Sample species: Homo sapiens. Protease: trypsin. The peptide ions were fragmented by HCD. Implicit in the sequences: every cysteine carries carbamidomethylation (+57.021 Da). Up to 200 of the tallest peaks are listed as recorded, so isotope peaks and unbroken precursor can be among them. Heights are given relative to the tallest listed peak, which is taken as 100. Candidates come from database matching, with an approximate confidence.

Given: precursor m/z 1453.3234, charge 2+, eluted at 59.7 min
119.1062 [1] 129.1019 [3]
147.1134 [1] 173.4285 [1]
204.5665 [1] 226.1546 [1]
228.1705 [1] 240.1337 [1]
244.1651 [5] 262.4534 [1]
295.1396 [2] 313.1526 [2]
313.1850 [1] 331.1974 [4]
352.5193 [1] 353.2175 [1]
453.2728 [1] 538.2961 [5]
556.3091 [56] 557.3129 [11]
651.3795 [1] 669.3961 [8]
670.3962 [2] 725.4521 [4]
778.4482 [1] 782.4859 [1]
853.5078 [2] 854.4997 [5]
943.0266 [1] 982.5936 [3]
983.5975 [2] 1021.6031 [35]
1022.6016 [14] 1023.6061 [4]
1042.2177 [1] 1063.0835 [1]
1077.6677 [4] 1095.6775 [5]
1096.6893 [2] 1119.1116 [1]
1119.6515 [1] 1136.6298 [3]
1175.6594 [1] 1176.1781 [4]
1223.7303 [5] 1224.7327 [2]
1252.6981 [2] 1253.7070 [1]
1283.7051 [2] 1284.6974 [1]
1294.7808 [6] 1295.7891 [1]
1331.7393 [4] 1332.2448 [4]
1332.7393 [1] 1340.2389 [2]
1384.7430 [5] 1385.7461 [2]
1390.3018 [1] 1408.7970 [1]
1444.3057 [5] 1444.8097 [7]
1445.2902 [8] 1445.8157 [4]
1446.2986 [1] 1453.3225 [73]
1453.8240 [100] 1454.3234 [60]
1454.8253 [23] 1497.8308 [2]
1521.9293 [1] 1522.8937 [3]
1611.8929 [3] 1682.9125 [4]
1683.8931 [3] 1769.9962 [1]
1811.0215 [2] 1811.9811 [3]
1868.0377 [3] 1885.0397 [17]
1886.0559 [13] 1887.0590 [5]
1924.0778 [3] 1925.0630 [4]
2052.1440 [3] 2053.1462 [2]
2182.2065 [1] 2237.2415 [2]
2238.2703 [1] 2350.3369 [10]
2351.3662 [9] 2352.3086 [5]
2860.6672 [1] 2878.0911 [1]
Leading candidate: VKSSPLIEKLQANLTFDPAALLPGASPK
How sure: high
PTMs: none; Monoisotopic mass: 2904.6324 Da; Share of listed intensity explained: 89%; Cleavages seen: 20 of 27; Species: Homo sapiens
Peak annotations: 129.1019: y1-H2O, 147.1134: y1, 226.1546: y2-H2O, 228.1705: b2, 240.1337: int. PAA, 244.1651: y2, 313.1526: int. PGAS, 313.1850: y3-H2O, 331.1974: y3, 353.2175: int. PAAL, 453.2728: int. PLIE, 538.2961: y6-H2O, 556.3091: y6, 557.3129: y6 13C, 651.3795: y7-H2O, 669.3961: y7, 670.3962: y7 13C, 725.4521: b7, 782.4859: y8, 853.5078: y9, 854.4997: b8, 943.0266: b17 2+, 982.5936: b9, 983.5975: b9 13C, 1021.6031: y11, 1022.6016: y11 13C, 1023.6061: y11 13C2, 1077.6677: b10-H2O, 1095.6775: b10, 1096.6893: b10 13C, 1119.1116: b21 2+, 1136.6298: y12, 1175.6594: b22 2+, 1223.7303: b11, 1224.7327: b11 13C, 1252.6981: b24 2+, 1283.7051: y13, 1284.6974: y13 13C, 1294.7808: b12, 1295.7891: b12 13C, 1331.7393: b26 2+, 1332.2448: b26 2+ 13C, 1332.7393: b26 2+ 13C2, 1384.7430: y14, 1385.7461: y14 13C, 1408.7970: b13, 1444.3057: parent-H2O 2+, 1444.8097: parent-H2O 2+ 13C, 1453.3225: parent 2+, 1453.8240: parent 2+ 13C, 1454.3234: parent 2+ 13C2, 1454.8253: parent 2+ 13C3, 1497.8308: y15, 1611.8929: y16, 1682.9125: y17, 1769.9962: b16, 1868.0377: b17-NH3, 1885.0397: b17, 1886.0559: b17 13C, 1887.0590: b17 13C2, 1924.0778: y19, 2052.1440: y20, 2053.1462: y20 13C, 2237.2415: b21, 2350.3369: b22